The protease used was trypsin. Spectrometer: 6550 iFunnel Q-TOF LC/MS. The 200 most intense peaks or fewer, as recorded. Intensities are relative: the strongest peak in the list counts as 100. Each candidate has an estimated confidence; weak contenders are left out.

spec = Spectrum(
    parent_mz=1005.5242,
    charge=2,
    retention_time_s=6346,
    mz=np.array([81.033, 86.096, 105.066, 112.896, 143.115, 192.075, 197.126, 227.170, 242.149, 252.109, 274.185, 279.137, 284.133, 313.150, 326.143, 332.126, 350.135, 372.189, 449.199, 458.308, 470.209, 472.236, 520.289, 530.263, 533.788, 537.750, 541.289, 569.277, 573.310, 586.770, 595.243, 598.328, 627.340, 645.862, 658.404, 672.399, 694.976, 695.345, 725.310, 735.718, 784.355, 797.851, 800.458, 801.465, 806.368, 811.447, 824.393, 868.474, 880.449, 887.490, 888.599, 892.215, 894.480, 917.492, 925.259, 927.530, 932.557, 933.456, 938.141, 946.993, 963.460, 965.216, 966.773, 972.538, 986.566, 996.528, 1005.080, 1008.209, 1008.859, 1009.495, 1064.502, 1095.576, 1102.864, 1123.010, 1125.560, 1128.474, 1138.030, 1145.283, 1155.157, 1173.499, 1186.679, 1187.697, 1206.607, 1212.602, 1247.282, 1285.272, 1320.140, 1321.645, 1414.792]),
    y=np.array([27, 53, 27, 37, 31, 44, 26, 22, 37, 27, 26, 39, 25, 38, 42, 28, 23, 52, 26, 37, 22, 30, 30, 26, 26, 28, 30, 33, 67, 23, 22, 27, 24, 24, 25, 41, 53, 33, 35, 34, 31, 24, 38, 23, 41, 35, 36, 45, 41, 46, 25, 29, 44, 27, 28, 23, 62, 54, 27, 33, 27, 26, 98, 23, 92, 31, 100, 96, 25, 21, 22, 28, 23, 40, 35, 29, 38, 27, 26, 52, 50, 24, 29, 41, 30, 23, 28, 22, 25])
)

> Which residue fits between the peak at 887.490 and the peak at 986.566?
The peaks are 99.076 apart, matching valine (V) with residue mass 99.068.

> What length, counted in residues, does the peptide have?
19 residues long.

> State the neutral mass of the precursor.
2009.034 Da, found by subtracting 1.00728 from the m/z and multiplying the difference by 2.

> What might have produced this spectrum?
FN[+0.9840]SFVVESLVSGAVDALVR (high)

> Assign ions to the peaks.
986.566: y10 | 86.096: L/I immonium | 1186.679: y12 | 887.490: y9 | 672.399: y6 | 806.368: b7-H2O | 800.458: y8 | 458.308: y4 | 824.393: b7 | 695.345: b6 | 996.528: precursor-H2O++ | 332.126: b3-H2O | 274.185: y2 | 449.199: internal-N[+0.9840]SFV | 1414.792: y14 | 350.135: b3 | 801.465: y8 iso1 | 1321.645: b13-NH3

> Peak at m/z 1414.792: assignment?
m/z 1414.792 is identified as y14, representing the last 14 residues (VESLVSGAVDALVR), charge 1+.

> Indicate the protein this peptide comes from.
6,7-dimethyl-8-ribityllumazine synthase (ribE, A0ABR6VDD3), residues 24 to 42.

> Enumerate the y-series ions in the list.
y2, y4, y6, y8, y9, y10, y12 and y14.